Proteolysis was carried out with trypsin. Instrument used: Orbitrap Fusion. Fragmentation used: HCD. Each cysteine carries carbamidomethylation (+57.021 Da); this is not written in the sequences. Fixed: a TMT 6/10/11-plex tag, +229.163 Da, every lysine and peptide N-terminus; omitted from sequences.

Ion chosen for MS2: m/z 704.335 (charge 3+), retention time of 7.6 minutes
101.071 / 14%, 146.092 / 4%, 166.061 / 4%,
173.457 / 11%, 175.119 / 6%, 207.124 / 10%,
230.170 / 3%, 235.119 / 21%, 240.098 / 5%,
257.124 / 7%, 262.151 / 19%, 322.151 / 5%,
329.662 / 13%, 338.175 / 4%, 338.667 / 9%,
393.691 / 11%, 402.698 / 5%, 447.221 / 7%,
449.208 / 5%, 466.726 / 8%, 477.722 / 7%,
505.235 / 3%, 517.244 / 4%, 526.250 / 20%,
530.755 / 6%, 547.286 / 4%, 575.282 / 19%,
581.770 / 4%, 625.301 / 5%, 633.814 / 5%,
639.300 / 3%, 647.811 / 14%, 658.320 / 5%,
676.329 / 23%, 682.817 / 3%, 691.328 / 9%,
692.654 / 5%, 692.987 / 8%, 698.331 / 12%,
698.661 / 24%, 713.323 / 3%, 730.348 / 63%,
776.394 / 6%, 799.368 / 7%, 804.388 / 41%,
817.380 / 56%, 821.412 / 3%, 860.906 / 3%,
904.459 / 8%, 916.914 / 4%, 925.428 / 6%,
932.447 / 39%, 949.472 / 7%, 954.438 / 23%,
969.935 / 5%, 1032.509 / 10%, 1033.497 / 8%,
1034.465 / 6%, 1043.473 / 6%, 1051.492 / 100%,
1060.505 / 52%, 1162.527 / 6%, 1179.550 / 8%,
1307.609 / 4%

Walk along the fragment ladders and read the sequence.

The precursor's neutral mass is 2109.983 Da, given m/z 704.335 and charge 3+.

We read the y series from the C-terminus, starting from water plus a proton (19.018):
y1 175.119: +156.101 = R
y2 262.151: +87.032 = S
y4 505.235: +243.084 = possibly D + Q, or E + N, or G + W (order not shown)
y6 730.348: +225.113 = possibly P + Q (order not shown)
y7 817.380: +87.032 = S
y8 954.438: +137.058 = H
y9 1051.492: +97.054 = P
y10 1179.550: +128.058 = Q
y11 1307.609: +128.059 = Q
How far from the last y ion to MH+? 803.38 = an open gap

b series, read from the N-terminus, starting from a proton (1.007):
b2 447.221: +446.214 = possibly C(+57.02) + G, after taking off the terminal +229.16 (order not shown)
b3 575.282: +128.061 = Q
b4 676.329: +101.047 = T
b5 804.388: +128.059 = Q
b6 932.447: +128.059 = Q
b7 1060.505: +128.058 = Q

Sequence with mass gaps: [gap 446.214]QTQQQPHS[gap 225.113][gap 243.084]SR.

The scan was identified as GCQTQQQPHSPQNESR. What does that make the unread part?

Gap 446.214 -> [TMT6plex]-GC[Carbamidomethyl] (446.215)
Gap 225.113 -> PQ (225.111)
Gap 243.084 -> NE (243.086)
Its calculated mass is 2109.981 Da, and the precursor gives 2109.983.

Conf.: high
Annotated peaks: 1051.492 y9, 730.348 y6, 817.380 y7, 1060.505 b7, 804.388 b5, 932.447 b6, 698.661 p-17^3+, 954.438 y8, 676.329 b4, 235.119 internal-PH, 526.250 y9^2+, 575.282 b3, 262.151 y2, 101.071 immonium Q, 647.811 b9^2+, 698.331 p-18^3+, 207.124 internal-PH-28, 1032.509 a7, 691.328 b10^2+, 1179.550 y10, 257.124 internal-QQ, 799.368 y7-18, 477.722 y8^2+, 447.221 b2, 1034.465 y9-17, 776.394 a5, 175.119 y1, 1043.473 b7-17, 925.428 b14^2+, 1162.527 y10-17, 658.320 b4-18, 322.151 internal-PHS, 581.770 y10-17^2+, 916.914 b14-17^2+, 1307.609 y11, 547.286 a3, 517.244 y9-18^2+, 682.817 b10-17^2+, 230.170 intact tag, 860.906 b13^2+, 505.235 y4, 713.323 y6-17, 639.300 b9-17^2+